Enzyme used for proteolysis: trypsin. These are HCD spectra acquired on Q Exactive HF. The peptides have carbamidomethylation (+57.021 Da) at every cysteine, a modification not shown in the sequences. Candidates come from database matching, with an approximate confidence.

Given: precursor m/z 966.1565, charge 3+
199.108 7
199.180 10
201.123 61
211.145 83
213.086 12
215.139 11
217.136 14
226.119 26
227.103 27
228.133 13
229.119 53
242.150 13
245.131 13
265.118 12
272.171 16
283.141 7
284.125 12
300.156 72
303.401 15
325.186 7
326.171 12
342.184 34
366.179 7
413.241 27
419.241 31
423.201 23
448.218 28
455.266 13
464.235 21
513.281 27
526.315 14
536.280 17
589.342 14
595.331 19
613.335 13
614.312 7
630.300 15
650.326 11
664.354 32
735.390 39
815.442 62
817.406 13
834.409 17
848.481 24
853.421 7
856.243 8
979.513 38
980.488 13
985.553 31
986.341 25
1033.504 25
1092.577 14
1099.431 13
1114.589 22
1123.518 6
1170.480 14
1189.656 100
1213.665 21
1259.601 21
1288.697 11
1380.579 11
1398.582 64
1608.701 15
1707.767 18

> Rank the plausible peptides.
#1 DIAILQCHGDCDPLVPLMIASLTSEK - 99%

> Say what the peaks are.
201.12 is a2 | 211.15 is int PL | 213.09 is int DP | 215.14 is int LT | 217.14 is int LM-CO | 229.12 is b2 | 242.15 is int LQ | 245.13 is int LM | 300.16 is b3 | 326.17 is int DPL | 342.18 is int PLM | 413.24 is b4 | 455.27 is int PLMI | 464.24 is y4 | 526.32 is b5 | 595.33 is y11²⁺ | 613.34 is int PLMIAS | 664.35 is y6 | 735.39 is y7 | 848.48 is y8 | 979.51 is y9 | 1033.50 is y19-NH3²⁺ | 1092.58 is y10 | 1123.52 is b10 | 1189.66 is y11 | 1288.70 is y12 | 1380.58 is b12-H2O | 1398.58 is b12 | 1608.70 is b14 | 1707.77 is b15

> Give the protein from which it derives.
Acyl-protein thioesterase 1 (PCBP3, A0ABI7Y4P1), residues 287 to 312.

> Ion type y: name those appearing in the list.
y4, y6, y7, y8, y9, y10, y11 and y12.

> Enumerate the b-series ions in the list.
b2, b3, b4, b5, b10, b12, b14 and b15.

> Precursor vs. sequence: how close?
Expected m/z 966.1466; deviation +10.2 ppm.